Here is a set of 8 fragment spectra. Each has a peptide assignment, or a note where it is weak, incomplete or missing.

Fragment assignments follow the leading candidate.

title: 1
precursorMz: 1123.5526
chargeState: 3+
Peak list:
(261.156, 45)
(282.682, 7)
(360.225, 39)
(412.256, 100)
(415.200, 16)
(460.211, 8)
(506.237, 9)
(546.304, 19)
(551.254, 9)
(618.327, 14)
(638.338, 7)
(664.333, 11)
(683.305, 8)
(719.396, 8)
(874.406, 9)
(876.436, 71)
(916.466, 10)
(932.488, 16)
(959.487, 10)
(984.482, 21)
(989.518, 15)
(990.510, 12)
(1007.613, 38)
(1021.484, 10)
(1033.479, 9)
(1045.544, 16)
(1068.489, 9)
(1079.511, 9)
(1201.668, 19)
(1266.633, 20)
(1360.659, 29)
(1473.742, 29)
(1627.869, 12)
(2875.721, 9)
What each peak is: 261.156 y2, 360.225 y3, 546.304 y4, 876.436 y7, 989.518 y8, 1360.659 y11, 1473.742 y12, 916.466 y16^2, 415.200 b3, 984.482 b10-18
Putative peptide: LWDVGSGTSVSTFSLGSDVLDQQLGC(+57.02)LWVNK [very likely, 90%]
Molecular formula: C149H230N38O49S
Mass error: -1.0 ppm
Share of listed intensity explained: 44%
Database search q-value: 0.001
Precursor neutral mass: 3367.636 Da
Stretches of unproven order: L1-D3, V4-L15, G16-V19, D21-Q23, G25-L27, N30-K31

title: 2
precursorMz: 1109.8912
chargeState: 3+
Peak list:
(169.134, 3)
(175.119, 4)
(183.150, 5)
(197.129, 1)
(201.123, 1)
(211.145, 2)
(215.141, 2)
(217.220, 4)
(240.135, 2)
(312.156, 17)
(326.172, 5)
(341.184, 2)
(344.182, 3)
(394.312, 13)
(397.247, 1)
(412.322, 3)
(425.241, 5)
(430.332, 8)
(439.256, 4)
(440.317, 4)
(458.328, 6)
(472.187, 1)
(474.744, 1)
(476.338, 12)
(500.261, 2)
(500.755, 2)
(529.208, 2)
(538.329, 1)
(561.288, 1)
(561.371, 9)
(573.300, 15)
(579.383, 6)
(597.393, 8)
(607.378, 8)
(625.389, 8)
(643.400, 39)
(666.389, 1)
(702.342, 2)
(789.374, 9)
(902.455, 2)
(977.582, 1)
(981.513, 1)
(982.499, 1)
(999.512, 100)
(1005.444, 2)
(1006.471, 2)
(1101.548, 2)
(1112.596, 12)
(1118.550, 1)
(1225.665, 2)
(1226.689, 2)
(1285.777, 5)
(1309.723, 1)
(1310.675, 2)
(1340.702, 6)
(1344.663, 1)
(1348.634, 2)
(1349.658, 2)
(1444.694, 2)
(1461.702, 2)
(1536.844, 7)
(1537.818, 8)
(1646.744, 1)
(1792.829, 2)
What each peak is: 175.119 y1, 573.300 y5, 702.342 y6, 789.374 y7, 902.455 y8, 999.512 y9, 500.261 y9^2, 1112.596 y10, 1225.665 y11, 1340.702 y12, 1536.844 y14, 344.182 b3, 1348.634 b13, 1461.702 b14, 981.513 y9-18, 982.499 y9-17, 326.172 b3-18, 439.256 b4-18, 215.141 a2, 169.134 int PV-28, 183.150 int LP-28, 197.129 int PV, 201.123 int IS, 211.145 int LP, 240.135 int PAA, 312.156 int PVD, 341.184 int PAAT, 425.241 int PVDL, 472.187 int C(+57.02)PVD
Putative peptide: ELTLPAATAYSDDLLGC(+57.02)PVDLLPISEPATER [very likely, 90%]
Molecular formula: C146H235N35O51S
Mass error: -2.2 ppm
Share of listed intensity explained: 56%
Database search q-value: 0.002
Precursor neutral mass: 3326.652 Da
Stretches of unproven order: E1-T3, L4-D13, L15-C17, P18-V19, P27-E30

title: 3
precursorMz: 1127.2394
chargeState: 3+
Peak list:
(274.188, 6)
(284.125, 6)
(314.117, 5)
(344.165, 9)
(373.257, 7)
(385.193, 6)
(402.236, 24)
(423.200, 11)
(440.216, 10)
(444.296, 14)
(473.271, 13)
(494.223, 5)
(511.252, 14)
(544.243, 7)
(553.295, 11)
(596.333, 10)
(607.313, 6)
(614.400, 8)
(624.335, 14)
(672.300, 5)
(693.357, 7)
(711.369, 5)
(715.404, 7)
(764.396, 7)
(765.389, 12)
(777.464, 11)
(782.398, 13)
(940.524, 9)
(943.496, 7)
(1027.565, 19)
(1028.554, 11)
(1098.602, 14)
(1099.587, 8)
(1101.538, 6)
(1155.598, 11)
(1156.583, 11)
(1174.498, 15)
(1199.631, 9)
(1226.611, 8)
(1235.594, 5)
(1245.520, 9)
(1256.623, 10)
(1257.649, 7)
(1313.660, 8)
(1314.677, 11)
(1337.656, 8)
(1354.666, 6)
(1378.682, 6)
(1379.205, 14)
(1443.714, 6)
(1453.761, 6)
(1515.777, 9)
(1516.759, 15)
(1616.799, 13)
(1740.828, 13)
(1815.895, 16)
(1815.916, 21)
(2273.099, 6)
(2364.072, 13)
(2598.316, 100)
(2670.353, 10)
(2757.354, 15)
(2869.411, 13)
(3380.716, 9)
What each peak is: 402.236 y4, 473.271 y5, 715.404 y7, 943.496 y9, 1155.598 y11, 1226.611 y12, 1354.666 y13, 1453.761 y14, 1815.916 y18, 2598.316 y25, 1378.682 y27^2, 2869.411 y28, 284.125 b3, 511.252 b5, 624.335 b6, 711.369 b7, 782.398 b8, 1337.656 y13-17, 494.223 b5-17, 607.313 b6-17, 693.357 b7-18, 764.396 b8-18, 765.389 b8-17, 440.216 int PDLN, 553.295 int PDLNL
Putative peptide: APDLNLSAPNLDIETPGAHVQAPDIDIEAPSAK [very likely, 90%]
Molecular formula: C147H235N39O52
Mass error: +0.6 ppm
Share of listed intensity explained: 47%
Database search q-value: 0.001
Precursor neutral mass: 3378.696 Da
Stretches of unproven order: A1-D3, L4-N5, P9-T15, P16-H19, P23-D24, I25-D26, I27-E28, P30-K33

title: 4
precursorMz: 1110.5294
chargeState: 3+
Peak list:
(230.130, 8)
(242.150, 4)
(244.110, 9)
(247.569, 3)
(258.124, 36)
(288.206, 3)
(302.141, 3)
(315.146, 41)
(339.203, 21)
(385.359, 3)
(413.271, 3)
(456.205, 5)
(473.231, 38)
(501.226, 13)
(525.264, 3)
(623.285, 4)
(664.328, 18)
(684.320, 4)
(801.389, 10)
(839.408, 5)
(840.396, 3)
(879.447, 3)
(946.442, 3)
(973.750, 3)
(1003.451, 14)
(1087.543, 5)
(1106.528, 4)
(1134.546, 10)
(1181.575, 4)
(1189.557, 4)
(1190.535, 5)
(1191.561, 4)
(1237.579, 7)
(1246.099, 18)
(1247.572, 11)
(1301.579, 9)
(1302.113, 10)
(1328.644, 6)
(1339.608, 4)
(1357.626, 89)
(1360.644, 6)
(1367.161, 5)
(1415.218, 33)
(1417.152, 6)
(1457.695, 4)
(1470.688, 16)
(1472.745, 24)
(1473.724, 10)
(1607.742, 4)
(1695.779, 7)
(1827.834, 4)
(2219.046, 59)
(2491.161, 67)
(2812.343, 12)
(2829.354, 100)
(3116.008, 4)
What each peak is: 664.328 y6, 801.389 y7, 1003.451 y9, 1357.626 y12, 1470.688 y13, 1607.742 y14, 2491.161 y22, 1246.099 y22^2, 2829.354 y25, 258.124 b2, 315.146 b3, 501.226 b4, 839.408 b7, 1339.608 y12-18, 1237.579 y22-17^2, 1301.579 y23-17^2, 2812.343 y25-17, 1134.546 b10-17, 230.130 a2, 473.231 a4, 242.150 int IQ, 244.110 int WG, 339.203 int PIQ
Putative peptide: AWGWPIQPNTEQNLSHLPAWSDHPVSQYA [very likely, 90%]
Molecular formula: C153H213N41O44
Mass error: -0.8 ppm
Share of listed intensity explained: 68%
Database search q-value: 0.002
Precursor neutral mass: 3328.566 Da
Stretches of unproven order: A1-W2, P5-Q7, P8-S15, P18-W20, S21-D22, P24-A29

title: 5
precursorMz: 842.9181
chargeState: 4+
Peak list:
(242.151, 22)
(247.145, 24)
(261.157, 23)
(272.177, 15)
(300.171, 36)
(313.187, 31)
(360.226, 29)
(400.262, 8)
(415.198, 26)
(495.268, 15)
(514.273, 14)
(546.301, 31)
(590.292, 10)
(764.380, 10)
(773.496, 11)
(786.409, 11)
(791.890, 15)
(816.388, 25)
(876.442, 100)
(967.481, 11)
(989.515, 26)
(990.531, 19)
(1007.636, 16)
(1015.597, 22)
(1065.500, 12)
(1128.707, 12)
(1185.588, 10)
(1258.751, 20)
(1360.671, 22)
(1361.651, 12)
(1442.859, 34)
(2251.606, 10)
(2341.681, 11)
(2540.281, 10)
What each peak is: 261.157 y2, 360.226 y3, 546.301 y4, 876.442 y7, 989.515 y8, 495.268 y8^2, 1360.671 y11, 300.171 b2, 415.198 b3, 514.273 b4, 816.388 b8, 272.177 a2, 242.151 int QL
Putative peptide: LWDVGSGTSVSTFSLGSDVLDQQLGC(+57.02)LWVNK [very likely, 90%]
Molecular formula: C149H230N38O49S
Mass error: +1.1 ppm
Share of listed intensity explained: 55%
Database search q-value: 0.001
Precursor neutral mass: 3367.643 Da
Stretches of unproven order: L1-W2, G5-T8, S9-L20, D21-Q23, G25-L27, N30-K31

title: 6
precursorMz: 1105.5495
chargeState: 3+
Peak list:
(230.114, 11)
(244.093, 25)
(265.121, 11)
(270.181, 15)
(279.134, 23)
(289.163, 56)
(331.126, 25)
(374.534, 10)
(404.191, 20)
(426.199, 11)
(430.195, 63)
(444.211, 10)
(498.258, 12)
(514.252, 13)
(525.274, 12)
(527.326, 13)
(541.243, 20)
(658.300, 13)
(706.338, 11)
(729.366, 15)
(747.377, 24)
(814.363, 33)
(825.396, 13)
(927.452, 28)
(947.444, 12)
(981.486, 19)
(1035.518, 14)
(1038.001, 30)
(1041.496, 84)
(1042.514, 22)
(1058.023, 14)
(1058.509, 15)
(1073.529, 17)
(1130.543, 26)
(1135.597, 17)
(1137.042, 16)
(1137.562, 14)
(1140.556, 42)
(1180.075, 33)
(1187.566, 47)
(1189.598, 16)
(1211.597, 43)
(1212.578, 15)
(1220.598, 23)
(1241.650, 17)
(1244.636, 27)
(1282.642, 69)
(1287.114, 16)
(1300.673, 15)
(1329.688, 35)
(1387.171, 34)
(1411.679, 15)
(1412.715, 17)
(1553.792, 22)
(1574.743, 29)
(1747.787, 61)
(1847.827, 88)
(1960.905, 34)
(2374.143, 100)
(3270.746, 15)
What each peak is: 289.163 y2, 404.191 y3, 541.243 y4, 814.363 y6, 927.452 y7, 1041.496 y8, 1140.556 y9, 1211.597 y10, 1282.642 y11, 1411.679 y12, 706.338 y12^2, 1574.743 y13, 1847.827 y16, 1960.905 y17, 1137.042 y20^2, 2374.143 y21, 1187.566 y21^2, 1300.673 y23^2, 430.195 b4, 658.300 b6, 1241.650 b12, 525.274 b5-18, 230.114 int TQ, 244.093 int QD, 331.126 int SQD, 444.211 int SQDI
Putative peptide: VSQDIDGLITQALLTGDYEAAVNLC(+57.02)LHDNR [near certain, 99%]
Molecular formula: C141H228N40O50S
Mass error: +0.5 ppm
Share of listed intensity explained: 58%
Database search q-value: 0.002
Precursor neutral mass: 3313.627 Da
Stretches of unproven order: V1-D4, I5-D6, Q11-A12, T15-D17, C25-L26, N29-R30

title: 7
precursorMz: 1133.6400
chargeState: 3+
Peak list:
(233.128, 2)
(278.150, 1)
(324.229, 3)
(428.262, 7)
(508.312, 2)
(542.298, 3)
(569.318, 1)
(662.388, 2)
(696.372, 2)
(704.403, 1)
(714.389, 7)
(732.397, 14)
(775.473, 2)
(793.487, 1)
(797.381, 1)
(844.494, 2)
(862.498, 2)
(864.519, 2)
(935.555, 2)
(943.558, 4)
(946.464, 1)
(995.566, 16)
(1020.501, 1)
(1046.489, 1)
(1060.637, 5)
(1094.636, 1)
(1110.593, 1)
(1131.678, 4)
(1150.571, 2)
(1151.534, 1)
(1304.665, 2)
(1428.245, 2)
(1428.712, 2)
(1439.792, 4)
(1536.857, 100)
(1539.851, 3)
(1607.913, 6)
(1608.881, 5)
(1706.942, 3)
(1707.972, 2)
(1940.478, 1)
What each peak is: 428.262 y4, 995.566 y10, 1094.636 y11, 1439.792 y14, 1536.857 y15, 1607.913 y16, 1706.942 y17, 732.397 b7, 714.389 b7-18, 704.403 a7, 324.229 int PLI, 508.312 int PSPIL, 542.298 int PPTFV
Putative peptide: YSSAPLIPVAPSPILSVVAPPTFVPQTAAVPGVR [toss-up, 60%]; or something unlisted [toss-up, 40%]
Precursor neutral mass: 3397.898 Da

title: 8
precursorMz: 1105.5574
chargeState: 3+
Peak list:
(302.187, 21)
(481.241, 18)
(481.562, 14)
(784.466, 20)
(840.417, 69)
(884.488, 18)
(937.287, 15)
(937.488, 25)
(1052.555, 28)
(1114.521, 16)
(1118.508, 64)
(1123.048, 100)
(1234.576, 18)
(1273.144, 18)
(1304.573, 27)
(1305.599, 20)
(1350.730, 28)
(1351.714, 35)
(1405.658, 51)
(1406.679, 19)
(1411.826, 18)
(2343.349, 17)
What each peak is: 840.417 y7, 1118.508 y9, 1405.658 y12, 1123.048 y19^2, 884.488 b8, 1114.521 y19-17^2, 1052.555 b10-18
Putative peptide: LTVNSQQLSVPEIINC(+57.02)LTSVYDGLEQEHK [toss-up, 60%]; or something unlisted [toss-up, 40%]
Precursor neutral mass: 3313.650 Da

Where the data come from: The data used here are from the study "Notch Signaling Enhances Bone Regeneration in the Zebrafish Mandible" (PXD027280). The sample was taken from Danio rerio. Homogenized mandible tissue protein (200 µg) digested by FASP with LysC and trypsin, C18 desalted; nanoUPLC 180 min reversed-phase gradient on Q Exactive HF, positive ESI, Top15 data-dependent HCD. Cleavage enzyme: trypsin. The instrument used was Q Exactive HF. Fragments with a clear isotope pattern were recalculated as singly charged ions.